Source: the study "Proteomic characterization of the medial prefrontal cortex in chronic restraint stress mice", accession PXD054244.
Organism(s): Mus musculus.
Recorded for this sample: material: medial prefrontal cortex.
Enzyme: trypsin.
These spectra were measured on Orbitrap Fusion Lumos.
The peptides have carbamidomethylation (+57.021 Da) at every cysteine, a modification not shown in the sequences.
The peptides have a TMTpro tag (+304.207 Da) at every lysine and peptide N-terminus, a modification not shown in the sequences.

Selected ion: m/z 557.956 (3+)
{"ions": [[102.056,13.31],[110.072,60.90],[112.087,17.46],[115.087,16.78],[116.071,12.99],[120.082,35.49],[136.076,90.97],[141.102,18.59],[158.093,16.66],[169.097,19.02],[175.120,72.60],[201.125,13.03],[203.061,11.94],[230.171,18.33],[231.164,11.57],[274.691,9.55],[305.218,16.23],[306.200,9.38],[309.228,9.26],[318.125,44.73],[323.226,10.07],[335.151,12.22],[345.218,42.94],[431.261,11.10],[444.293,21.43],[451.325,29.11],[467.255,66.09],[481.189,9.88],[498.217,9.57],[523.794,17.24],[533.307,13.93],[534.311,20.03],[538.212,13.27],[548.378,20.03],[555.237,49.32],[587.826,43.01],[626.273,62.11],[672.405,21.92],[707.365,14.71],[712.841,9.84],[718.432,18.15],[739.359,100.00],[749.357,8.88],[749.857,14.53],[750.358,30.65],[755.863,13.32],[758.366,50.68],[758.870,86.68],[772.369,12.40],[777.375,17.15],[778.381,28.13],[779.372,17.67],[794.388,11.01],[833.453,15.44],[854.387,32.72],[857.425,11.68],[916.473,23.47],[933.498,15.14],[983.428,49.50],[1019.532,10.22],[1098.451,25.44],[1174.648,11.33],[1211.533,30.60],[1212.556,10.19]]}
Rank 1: RLDEDLAGYCR
How sure: confident, 99%
PTMs: only the fixed ones
Calculated monoisotopic mass: 1670.8371 Da
Protein: 2',3'-cyclic-nucleotide 3'-phosphodiesterase (Cnp, P16330)
Protein's organism: Mus musculus
Order not fixed by the main ion series: none
Fragment assignments: 102.056 [imm(E)], 112.087 [imm(R-17)], 136.076 [imm(Y)], 158.093 [y1-17], 175.120 [y1], 231.164 [b1^2], 305.218 [tag ion], 318.125 [y2-17], 335.151 [y2], 345.218 [b3^2], 467.255 [b5^2], 481.189 [y3-17], 498.217 [y3], 523.794 [b6^2], 538.212 [y4-17], 555.237 [y4], 587.826 [b8^2], 626.273 [y5], 672.405 [b3-17], 739.359 [y6], 854.387 [y7], 916.473 [b5-17], 933.498 [b5], 983.428 [y8], 1098.451 [y9], 1174.648 [b8], 1211.533 [y10]